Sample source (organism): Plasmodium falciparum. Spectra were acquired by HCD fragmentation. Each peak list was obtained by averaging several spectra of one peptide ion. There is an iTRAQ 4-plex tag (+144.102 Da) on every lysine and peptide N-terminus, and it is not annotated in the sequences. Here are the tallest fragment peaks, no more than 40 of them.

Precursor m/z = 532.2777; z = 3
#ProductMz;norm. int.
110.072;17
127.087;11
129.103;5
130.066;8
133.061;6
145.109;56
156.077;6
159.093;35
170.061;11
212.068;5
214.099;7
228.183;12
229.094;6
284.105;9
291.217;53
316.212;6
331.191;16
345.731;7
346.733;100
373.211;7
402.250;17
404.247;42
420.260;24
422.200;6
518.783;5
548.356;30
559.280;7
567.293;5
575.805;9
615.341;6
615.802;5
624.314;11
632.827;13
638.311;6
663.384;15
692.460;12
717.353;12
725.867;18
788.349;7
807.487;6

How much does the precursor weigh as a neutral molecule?
It comes to 1593.811 Da, via (m/z − 1.00728) × 3.

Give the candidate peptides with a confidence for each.
WNNNDDKEK, 0.99

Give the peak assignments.
145.109  whole tag
159.093  immonium W
229.094  internal-NN
291.217  y1
331.191  b1
346.733  y3^2
402.250  y2-H2O
404.247  y4^2
420.260  y2
518.783  y6^2
559.280  b3
567.293  y7-NH3^2
575.805  y7^2
624.314  y8-NH3^2
632.827  y8^2
692.460  y3
788.349  b5
807.487  y4